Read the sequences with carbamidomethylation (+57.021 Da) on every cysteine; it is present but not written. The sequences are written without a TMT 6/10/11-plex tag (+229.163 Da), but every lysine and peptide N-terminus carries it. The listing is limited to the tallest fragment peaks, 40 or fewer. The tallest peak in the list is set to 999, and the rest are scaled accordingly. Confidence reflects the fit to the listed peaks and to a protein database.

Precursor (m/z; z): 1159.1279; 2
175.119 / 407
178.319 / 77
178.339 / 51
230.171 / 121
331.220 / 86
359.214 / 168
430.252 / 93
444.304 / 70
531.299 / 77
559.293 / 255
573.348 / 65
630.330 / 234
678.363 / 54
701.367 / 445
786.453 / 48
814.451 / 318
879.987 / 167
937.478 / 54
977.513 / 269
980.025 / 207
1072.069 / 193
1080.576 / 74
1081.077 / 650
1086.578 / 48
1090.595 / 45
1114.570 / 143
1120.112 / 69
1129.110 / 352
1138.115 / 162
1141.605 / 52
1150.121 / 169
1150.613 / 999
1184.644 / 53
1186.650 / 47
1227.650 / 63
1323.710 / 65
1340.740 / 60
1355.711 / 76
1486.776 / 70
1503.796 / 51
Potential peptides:
1. EAEAAIYHLQLFEELRR (prob. 99%)
Mods: only the fixed ones | Intensity explained: 77% | Protein: Pyruvate kinase PKM (PKM, P14618) | Location: 384-400
Peak identities:
y1: 175.119
whole tag: 230.171
y2: 331.220
b1: 359.214
b2: 430.252
y3: 444.304
a3: 531.299
b3: 559.293
y4: 573.348
b4: 630.330
b10²⁺: 678.363
b5: 701.367
a6: 786.453
b6: 814.451
y14²⁺: 879.987
b14²⁺: 937.478
b7: 977.513
y16²⁺: 980.025
b16²⁺: 1072.069
a8: 1086.578
y8: 1090.595
b8: 1114.570
precursor-H2O²⁺: 1150.121
precursor-NH3²⁺: 1150.613
y9-NH3: 1186.650
b9: 1227.650
y10-NH3: 1323.710
y10: 1340.740
b10: 1355.711
y11-NH3: 1486.776
y11: 1503.796

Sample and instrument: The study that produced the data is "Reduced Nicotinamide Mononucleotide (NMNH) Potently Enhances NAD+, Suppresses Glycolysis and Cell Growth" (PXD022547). Source species: Homo sapiens. The sample was digested using trypsin. The instrument was Orbitrap Fusion Lumos, and the fragmentation method was HCD.